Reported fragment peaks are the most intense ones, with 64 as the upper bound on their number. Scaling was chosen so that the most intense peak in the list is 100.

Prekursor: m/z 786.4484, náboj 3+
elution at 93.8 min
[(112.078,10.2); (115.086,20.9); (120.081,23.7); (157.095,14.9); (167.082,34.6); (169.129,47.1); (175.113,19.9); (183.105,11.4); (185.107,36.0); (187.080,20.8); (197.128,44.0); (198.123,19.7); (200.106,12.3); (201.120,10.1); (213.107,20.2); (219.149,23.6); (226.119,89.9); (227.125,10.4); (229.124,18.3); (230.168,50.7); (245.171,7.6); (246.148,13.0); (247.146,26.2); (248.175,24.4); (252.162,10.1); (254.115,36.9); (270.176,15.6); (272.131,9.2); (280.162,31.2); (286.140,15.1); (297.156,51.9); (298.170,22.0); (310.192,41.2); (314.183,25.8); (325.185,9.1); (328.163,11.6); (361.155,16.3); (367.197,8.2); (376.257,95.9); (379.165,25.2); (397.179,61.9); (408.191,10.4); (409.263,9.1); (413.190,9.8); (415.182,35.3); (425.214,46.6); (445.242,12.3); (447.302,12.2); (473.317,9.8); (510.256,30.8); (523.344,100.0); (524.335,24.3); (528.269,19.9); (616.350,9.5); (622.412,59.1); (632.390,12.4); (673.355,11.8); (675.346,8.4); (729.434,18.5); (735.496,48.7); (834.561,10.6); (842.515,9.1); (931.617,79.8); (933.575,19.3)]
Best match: (+42.01)-TSPSIFVEVPQAQPVLVFK(+229.16) (confidence 0.90)
Precursor error: -0.5 ppm
Matched intensity: 35%
Bond coverage: 7 of 18
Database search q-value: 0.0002
Observed mass: 2356.323 Da
Stretches of unproven order: T1-S4, F6-Q13, F18-K19
Assignments:
- y2, 523.344
- y3, 622.412
- y4, 735.496
- y5, 834.561
- y6, 931.617
- b4, 415.182
- b5, 528.269
- b5-H2O, 510.256
- internal PQA, 297.156
- internal VPQ, 325.185
- internal QAQ, 328.163
- internal PQAQ, 425.214
- internal PSIF, 445.242
- internal PSIFVE, 673.355
- immonium F, 120.081
- tag ion, 230.168

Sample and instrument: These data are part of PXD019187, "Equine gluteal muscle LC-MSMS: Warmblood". The sample was prepared from Equus caballus. Sample conditions: strain: Warmblood; material: gluteus medius muscle; mixed groups: myofibrillar myopathy and control horses in one TMT10 set; extract: RIPA buffer protein extract, tryptic peptides. The digestion used trypsin. MS/MS acquired on Q Exactive HF.